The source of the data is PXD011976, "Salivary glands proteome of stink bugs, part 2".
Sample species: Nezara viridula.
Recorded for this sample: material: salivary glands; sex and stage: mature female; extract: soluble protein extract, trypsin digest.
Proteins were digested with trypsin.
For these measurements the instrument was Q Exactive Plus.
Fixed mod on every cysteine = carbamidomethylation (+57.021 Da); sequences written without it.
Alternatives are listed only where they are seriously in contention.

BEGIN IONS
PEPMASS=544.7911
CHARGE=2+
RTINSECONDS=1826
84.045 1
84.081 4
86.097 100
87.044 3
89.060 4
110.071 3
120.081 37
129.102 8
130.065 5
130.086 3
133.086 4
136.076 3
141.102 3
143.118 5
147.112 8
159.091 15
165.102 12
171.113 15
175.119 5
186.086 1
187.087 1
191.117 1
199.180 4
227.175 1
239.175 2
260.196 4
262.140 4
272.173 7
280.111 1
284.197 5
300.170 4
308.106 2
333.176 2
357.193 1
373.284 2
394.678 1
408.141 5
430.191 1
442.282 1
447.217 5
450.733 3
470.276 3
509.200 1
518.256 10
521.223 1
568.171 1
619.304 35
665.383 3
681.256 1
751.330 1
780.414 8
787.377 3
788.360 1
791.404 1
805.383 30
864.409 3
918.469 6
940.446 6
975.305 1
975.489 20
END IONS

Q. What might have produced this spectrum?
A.
1. IGLWTANADK (almost certain)

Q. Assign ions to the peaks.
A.
  84.081 imm. K-NH3
  86.097 imm. L/I
  129.102 y1-H2O
  130.086 y1-NH3
  143.118 a2
  147.112 y1
  159.091 imm. W
  171.113 b2
  186.086 internal AN
  262.140 y2
  284.197 b3
  300.170 internal LW
  333.176 y3
  357.193 internal GLW
  394.678 y7-NH3++
  430.191 y4-NH3
  442.282 a4
  447.217 y4
  450.733 y8-H2O++
  470.276 b4
  518.256 y5
  619.304 y6
  787.377 y7-H2O
  788.360 y7-NH3
  805.383 y7
  918.469 y8
  975.489 y9

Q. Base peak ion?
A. The ion imm. L/I gives the peak at m/z 86.097; it corresponds to the immonium ion of leucine or isoleucine.

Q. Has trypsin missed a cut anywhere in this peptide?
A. No missed sites.

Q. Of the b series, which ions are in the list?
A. b2, b3 and b4.

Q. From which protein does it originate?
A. eIF-4F 25 kDa subunit (NEZAVI_LOCUS10797, A0A9P0HHI8), residues 156 to 165.